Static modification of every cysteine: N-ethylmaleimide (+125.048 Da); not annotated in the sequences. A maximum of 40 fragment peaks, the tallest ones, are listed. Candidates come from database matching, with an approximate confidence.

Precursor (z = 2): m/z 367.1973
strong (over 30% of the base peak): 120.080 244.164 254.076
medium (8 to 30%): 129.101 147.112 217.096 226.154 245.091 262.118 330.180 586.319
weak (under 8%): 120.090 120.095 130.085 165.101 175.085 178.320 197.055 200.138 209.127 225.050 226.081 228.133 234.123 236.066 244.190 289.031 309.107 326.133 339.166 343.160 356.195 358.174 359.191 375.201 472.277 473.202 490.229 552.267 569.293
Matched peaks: [(244.16, "y2 +KP"), (359.19, "y3 +D"), (228.13, "b3 +VAG"), (375.20, "b4 +F"), (490.23, "b5 +D"), (226.15, "y2-18"), (200.14, "a3"), (120.08, "imm(F)")]
Peptide call: VAGFDKP (0.30)

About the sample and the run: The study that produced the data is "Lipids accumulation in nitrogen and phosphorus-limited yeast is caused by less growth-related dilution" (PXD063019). Species listed for the study: Yarrowia lipolytica and Rhodotorula toruloides. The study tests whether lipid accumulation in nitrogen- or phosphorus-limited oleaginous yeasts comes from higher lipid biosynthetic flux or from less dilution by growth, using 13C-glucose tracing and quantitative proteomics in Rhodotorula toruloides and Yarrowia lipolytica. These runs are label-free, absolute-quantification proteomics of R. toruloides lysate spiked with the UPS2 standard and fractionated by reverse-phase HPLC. enzyme=trypsin. These are HCD spectra.